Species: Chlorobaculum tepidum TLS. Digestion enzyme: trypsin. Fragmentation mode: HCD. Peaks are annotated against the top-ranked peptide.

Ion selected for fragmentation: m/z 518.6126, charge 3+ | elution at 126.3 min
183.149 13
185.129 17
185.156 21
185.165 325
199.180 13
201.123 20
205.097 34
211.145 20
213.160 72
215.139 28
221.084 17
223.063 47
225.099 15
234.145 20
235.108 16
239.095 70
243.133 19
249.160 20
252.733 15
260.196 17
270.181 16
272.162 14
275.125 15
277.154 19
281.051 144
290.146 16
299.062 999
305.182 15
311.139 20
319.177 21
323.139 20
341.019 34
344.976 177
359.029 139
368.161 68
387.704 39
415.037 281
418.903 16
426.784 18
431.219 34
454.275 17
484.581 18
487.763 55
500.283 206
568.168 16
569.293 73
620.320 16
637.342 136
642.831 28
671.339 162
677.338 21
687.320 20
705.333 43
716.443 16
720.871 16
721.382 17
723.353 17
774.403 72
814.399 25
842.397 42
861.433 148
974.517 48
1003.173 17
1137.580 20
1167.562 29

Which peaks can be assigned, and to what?
m/z 290.146: y2
m/z 500.283: y4
m/z 637.342: y5
m/z 319.177: y5^2
m/z 774.403: y6
m/z 387.704: y6^2
m/z 861.433: y7
m/z 431.219: y7^2
m/z 974.517: y8
m/z 487.763: y8^2
m/z 1137.580: y9
m/z 569.293: y9^2
m/z 642.831: y10^2
m/z 671.339: y11^2
m/z 720.871: y12^2
m/z 213.160: b2
m/z 270.181: b3
m/z 620.320: y5-NH3
m/z 185.165: a2
m/z 368.161: internal GFY

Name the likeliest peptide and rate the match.
LVGFYLSHHPLDR
Match probability: 99%
Could also be: n/a

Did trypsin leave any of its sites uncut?
Zero missed sites.